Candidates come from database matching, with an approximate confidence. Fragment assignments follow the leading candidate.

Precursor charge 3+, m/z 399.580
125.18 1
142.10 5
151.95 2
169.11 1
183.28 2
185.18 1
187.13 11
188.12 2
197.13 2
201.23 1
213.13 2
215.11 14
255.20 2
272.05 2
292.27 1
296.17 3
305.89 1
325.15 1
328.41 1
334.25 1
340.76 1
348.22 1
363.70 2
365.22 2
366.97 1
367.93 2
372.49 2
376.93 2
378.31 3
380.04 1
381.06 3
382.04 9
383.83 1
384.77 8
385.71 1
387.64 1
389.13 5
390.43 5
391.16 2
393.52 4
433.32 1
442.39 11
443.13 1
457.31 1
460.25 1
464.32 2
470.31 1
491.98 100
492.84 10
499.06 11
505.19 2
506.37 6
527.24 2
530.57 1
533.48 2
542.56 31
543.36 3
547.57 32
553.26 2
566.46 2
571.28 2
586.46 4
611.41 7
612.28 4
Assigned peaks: 272.05 y2 +PR, 384.77 y7(2+), 442.39 y8(2+) +D, 491.98 y9(2+) +V, 542.56 y10(2+) +T, 215.11 b2 +LT, 255.20 y2-NH3, 197.13 b2-H2O, 296.17 b3-H2O, 187.13 a2
First choice: LTVDGAVLRPR
P(correct): 95%
Mods: none | Formula: C52H93N17O15 | Monoisotopic mass: 1195.7037 Da | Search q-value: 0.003

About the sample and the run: Label-free quantitative proteomics of the free-living diazotroph Azotobacter chroococcum grown under nitrogen-fixing (diazotrophic) and/or phosphorus-mobilizing conditions. Cells were sampled at matched growth and consumption rates to compare proteome changes between conditions. The dataset was later reanalysed to test how statistical methods affect functional enrichment. Cells washed in phosphate buffer, sonicated, proteins precipitated with 2D Clean-Up kit, resuspended in urea buffer; label-free LC-MS/MS on Orbitrap Fusion. Conditions of this sample: organism: Azotobacter chroococcum; strain: NCIMB 8003; material: cells. Peptides were generated by digestion with trypsin. Run on Orbitrap Fusion, fragmented with CID. Expect fragment mass errors of up to 0.5 m/z.